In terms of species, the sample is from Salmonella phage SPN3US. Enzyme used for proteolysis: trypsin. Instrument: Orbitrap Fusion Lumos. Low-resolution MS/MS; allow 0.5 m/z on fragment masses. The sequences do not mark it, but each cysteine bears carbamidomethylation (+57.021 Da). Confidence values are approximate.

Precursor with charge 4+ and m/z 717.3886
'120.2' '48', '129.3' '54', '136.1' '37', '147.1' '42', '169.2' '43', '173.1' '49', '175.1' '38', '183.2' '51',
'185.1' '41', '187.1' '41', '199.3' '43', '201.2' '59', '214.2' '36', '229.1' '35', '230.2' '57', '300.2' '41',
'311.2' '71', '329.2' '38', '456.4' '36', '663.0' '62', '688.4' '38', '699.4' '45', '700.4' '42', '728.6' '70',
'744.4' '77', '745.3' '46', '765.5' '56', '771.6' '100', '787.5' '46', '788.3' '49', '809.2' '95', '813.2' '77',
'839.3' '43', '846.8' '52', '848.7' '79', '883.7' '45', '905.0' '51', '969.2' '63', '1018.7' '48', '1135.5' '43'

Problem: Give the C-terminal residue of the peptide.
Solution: It is lysine (K).

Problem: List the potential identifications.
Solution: VTQLLEM(+15.99)VQLAHLADRFPAQLSGGQK, 0.99

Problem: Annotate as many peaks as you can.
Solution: 147.1 (y1 +K), 788.3 (y8), 688.4 (y13++), 744.4 (y14++ +L), 813.2 (y15++ +H), 848.7 (y16++ +A), 905.0 (y17++ +L), 969.2 (y18++ +Q), 1018.7 (y19++ +V), 728.6 (y20+++ +M(+15.99)), 771.6 (y21+++ +E), 201.2 (b2 +VT), 329.2 (b3 +Q), 173.1 (a2), 120.2 (imm F)